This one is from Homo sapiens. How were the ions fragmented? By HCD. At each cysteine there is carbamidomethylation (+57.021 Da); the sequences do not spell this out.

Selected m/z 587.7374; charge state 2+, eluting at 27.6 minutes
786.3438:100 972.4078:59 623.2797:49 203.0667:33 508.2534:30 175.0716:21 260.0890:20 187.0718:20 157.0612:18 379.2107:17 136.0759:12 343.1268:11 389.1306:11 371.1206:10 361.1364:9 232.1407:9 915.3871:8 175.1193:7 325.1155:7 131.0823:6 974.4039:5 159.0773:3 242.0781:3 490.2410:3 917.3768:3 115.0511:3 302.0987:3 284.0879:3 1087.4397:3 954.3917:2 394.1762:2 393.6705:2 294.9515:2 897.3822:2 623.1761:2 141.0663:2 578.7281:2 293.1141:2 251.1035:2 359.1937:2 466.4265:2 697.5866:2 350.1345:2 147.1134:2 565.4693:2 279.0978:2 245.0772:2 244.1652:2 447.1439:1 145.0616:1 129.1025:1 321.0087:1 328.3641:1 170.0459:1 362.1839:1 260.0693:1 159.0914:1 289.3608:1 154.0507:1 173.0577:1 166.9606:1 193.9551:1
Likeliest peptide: SDGEYDEFGR
Reliability: almost certain
Competing matches: none close
Formula: C49H67N13O21
Explained intensity: 84%
Stretches of unproven order: none
Assignments: 175.1193 y1+; 232.1407 y2+; 379.2107 y3+; 508.2534 y4+; 623.2797 y5+; 786.3438 y6+; 915.3871 y7+; 972.4078 y8+; 1087.4397 y9+; 203.0667 b2+; 260.0890 b3+; 389.1306 b4+; 362.1839 y3-NH3+; 490.2410 y4-H2O+; 897.3822 y7-H2O+; 954.3917 y8-H2O+; 242.0781 b3-H2O+; 371.1206 b4-H2O+; 175.0716 a2+; 361.1364 a4+; 578.7281 parent-H2O++; 145.0616 internal DG-CO; 159.0773 internal GE-CO; 173.0577 internal DG; 187.0718 internal GE; 245.0772 internal DE; 251.1035 internal YD-CO; 279.0978 internal YD; 284.0879 internal DGE-H2O; 293.1141 internal EY; 302.0987 internal DGE; 350.1345 internal GEY; 136.0759 immonium Y